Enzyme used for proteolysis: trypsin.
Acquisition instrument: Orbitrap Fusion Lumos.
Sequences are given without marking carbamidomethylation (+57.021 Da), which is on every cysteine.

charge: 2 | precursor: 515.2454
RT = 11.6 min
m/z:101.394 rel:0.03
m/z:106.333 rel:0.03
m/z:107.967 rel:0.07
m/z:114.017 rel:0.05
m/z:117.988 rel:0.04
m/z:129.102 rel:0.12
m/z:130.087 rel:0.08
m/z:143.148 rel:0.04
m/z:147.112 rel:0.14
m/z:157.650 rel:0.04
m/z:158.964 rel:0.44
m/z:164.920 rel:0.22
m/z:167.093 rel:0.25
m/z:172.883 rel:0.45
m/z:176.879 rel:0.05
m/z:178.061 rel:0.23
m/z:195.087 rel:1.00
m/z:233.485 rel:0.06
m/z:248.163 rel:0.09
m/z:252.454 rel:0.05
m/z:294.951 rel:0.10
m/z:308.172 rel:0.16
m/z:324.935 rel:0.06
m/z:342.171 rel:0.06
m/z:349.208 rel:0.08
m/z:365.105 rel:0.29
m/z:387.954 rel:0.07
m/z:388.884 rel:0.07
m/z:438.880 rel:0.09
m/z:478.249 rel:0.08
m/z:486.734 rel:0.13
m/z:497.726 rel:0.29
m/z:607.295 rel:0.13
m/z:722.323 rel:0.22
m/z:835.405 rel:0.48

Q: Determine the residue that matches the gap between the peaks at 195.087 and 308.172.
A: The gap is 113.085, which matches leucine or isoleucine (L/I), residue mass 113.084.

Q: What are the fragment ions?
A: 147.112 y1+ +K | 248.163 y2+ +T | 349.208 y3+ +T | 478.249 y4+ +E | 607.295 y5+ +E | 722.323 y6+ +D | 835.405 y7+ +L | 486.734 y8++ +H | 195.087 b2+ +GH | 308.172 b3+ +L | 129.102 y1-H2O+ | 130.087 y1-NH3+ | 167.093 a2+

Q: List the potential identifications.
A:
  GHLDEETTK (confident)

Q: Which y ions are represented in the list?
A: y1, y2, y3, y4, y5, y6, y7 and y8.

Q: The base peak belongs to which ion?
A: The identity of the m/z 195.087 peak is b2+: the first 2 residues (GH), charge 1+.

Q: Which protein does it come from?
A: Plectin isoform X1 (plec.S, A0A8J1L4U2), residues 4001 to 4009; number of other genes with the same peptide: 3.

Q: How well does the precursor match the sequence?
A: Theory gives m/z 515.2460; the error is then -1.2 ppm.